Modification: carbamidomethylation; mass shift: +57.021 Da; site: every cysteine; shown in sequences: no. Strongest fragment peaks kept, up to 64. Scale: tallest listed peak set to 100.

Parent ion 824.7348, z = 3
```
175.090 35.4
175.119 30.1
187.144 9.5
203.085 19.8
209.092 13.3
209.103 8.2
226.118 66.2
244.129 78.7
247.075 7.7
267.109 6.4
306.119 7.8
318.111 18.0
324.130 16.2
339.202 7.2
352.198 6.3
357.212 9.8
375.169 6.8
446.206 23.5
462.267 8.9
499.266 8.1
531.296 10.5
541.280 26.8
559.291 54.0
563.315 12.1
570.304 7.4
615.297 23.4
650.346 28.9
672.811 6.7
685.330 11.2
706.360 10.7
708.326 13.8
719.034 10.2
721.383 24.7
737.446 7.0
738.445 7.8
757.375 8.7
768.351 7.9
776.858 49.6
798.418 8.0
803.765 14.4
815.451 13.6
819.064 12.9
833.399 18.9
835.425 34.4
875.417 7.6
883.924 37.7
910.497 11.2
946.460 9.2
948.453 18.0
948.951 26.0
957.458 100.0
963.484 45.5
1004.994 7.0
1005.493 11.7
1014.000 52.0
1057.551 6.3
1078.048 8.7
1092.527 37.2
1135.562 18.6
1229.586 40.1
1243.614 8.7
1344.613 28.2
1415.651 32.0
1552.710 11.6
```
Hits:
#1 AMDKIFTLHADHEQNASTSTVR, very high
PTMs: none | Theoretical neutral mass: 2471.1863 Da | Share of listed intensity explained: 86% | Bond coverage: 18 of 21 | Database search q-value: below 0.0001 | Protein match: Citrate synthase (gltA, B6EHU9) | Organism: Aliivibrio salmonicida | Precursor neutral mass: 2471.183 Da | Order not shown by the fragments: A1-M2, S19-V21
Fragment annotation:
175.090,a2
175.119,y1
203.085,b2
209.103,internal HA
244.129,internal DK
247.075,internal MD
267.109,internal HE
318.111,b3
324.130,internal HAD
352.198,internal TLH
357.212,internal DKI
375.169,internal MDK
446.206,b4
462.267,y4
499.266,internal FTLH
531.296,a5
541.280,b5-H2O
559.291,b5
563.315,y5
615.297,y11++
650.346,y6
672.811,y12++
706.360,b6
708.326,y13++
719.034,y19+++
721.383,y7
757.375,y20+++
768.351,y14-NH3++
776.858,y14++
819.064,prec-NH3+++
833.399,y15++
835.425,y8
875.417,y16-NH3++
883.924,y16++
946.460,y9-NH3
948.453,y17-H2O++
948.951,y17-NH3++
957.458,y17++
963.484,y9
1004.994,y18-H2O++
1005.493,y18-NH3++
1014.000,y18++
1057.551,b9
1078.048,y19++
1092.527,y10
1135.562,y20++
1229.586,y11
1243.614,b11
1344.613,y12
1415.651,y13
1552.710,y14

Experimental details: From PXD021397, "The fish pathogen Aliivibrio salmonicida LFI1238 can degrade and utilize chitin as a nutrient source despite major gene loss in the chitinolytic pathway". This sample is of Aliivibrio salmonicida LFI1238 origin. Conditions of this sample: strain: LFI1238; medium: minimal medium with 1% beta-chitin as sole carbon source; time: mid-exponential phase. Protease: trypsin. Instrument used: Q Exactive. Fragmentation used: HCD.